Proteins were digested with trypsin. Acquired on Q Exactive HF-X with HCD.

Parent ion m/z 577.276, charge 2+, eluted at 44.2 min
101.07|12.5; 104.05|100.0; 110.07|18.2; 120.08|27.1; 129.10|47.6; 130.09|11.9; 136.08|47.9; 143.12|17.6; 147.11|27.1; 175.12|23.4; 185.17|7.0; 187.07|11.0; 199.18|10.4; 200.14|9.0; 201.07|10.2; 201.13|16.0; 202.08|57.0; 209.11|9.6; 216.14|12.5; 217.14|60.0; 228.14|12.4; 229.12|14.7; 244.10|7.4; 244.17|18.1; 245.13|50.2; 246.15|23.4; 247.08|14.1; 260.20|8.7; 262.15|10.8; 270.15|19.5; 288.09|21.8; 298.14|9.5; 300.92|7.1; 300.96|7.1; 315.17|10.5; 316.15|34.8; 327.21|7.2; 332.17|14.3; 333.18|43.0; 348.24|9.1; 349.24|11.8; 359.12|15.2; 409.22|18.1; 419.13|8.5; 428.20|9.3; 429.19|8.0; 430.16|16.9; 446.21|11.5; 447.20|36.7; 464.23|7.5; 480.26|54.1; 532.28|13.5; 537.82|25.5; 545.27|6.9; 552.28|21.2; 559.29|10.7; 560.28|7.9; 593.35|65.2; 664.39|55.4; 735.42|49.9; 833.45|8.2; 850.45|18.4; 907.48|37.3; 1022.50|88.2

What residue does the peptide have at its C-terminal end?
Arginine (R).

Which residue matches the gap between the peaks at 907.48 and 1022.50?
gap=115.02; residue=asparagine (N) with deamidation; residue mass=115.03

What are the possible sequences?
MN(+0.98)GDAALAFSR [firm, 99%]

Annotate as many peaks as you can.
104.05 Imm-M, 1022.50 y10, 593.35 y5, 664.39 y6, 480.26 y4, 735.42 y7, 907.48 y9, 120.08 Imm-F, 175.12 y1, 288.09 internal N(+0.98)GD, 850.45 y8, 409.22 y3, 359.12 internal N(+0.98)GDA, 247.08 b2, 262.15 y2, 419.13 b4, 244.10 internal GDA, 327.21 internal AALA

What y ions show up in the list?
y1, y2, y3, y4, y5, y6, y7, y8, y9 and y10.

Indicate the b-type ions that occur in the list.
b2 and b4.

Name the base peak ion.
m/z 104.05 corresponds to Imm-M, i.e. the immonium ion of methionine.

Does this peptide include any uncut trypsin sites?
No missed cleavages.